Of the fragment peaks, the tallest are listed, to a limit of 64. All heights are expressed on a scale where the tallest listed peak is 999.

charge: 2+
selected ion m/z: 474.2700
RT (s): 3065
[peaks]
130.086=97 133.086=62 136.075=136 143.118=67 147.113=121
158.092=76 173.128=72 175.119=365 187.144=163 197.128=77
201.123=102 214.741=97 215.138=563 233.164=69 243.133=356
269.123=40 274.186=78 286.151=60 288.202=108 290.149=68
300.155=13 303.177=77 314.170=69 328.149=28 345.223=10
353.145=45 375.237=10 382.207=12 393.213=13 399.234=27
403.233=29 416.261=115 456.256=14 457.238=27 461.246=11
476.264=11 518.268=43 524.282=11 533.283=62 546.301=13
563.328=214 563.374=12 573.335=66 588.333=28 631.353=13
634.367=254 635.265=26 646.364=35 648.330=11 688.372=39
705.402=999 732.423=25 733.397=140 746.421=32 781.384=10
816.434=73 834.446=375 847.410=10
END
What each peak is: 175.12: y1 | 303.18: y2 | 416.26: y3 | 563.33: y4 | 634.37: y5 | 705.40: y6 | 834.45: y7 | 243.13: b2 | 314.17: b3 | 158.09: y1-17 | 286.15: y2-17 | 399.23: y3-17 | 546.30: y4-17 | 688.37: y6-17 | 816.43: y7-18 | 215.14: a2 | 290.15: int. AAF | 403.23: int. AAFL
Assignment: LEAAFLQR
Match probability: 99%
Mods: none; Calculated mass: 946.5236 Da; Precursor error: +1.9 ppm; Share of listed intensity explained: 65%; Neutral mass: 946.525 Da

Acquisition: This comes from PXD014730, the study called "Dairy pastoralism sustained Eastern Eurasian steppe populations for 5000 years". Sample details: organism: Homo sapiens (ancient); material: dental calculus; extract: demineralized, SP3 protein extraction. The digest was prepared with trypsin. Acquisition was done on Q Exactive.